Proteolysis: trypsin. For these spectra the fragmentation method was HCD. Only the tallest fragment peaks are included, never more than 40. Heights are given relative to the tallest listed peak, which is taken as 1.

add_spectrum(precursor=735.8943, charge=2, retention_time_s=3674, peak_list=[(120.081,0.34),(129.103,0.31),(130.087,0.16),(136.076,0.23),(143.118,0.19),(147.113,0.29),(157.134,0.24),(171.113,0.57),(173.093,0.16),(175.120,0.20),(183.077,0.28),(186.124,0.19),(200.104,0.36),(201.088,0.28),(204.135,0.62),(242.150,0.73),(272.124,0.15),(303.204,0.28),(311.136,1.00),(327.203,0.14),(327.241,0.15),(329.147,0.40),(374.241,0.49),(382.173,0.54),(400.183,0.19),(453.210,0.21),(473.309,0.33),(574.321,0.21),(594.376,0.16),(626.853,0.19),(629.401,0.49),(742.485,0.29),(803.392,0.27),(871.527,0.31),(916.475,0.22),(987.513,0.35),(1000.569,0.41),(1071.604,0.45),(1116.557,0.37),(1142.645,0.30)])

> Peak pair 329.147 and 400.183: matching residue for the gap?
Here the gap is 71.036, a match for alanine (A) with its residue mass of 71.037.

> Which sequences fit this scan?
EAQAAEELGVVAVGK, firm, 99%

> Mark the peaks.
mz,ion
129.103,y1-18
130.087,y1-17
147.113,y1
173.093,a2
183.077,b2-18
186.124,y2-18
200.104,int(AQ)
201.088,b2
204.135,y2
272.124,int(AAE)
303.204,y3
311.136,b3-18
327.203,int(GVVA)
329.147,b3
374.241,y4
382.173,b4-18
400.183,b4
453.210,b5-18
473.309,y5
626.853,y13-18^2
629.401,y7
742.485,y8
871.527,y9
1000.569,y10
1071.604,y11
1142.645,y12
Further peaks fit a co-eluting peptide: VAAIEALNDGELQK (2+), giving b2 171.113, b3 242.150, y5 574.321, y7 803.392, y8 916.475, y9 987.513, y10 1116.557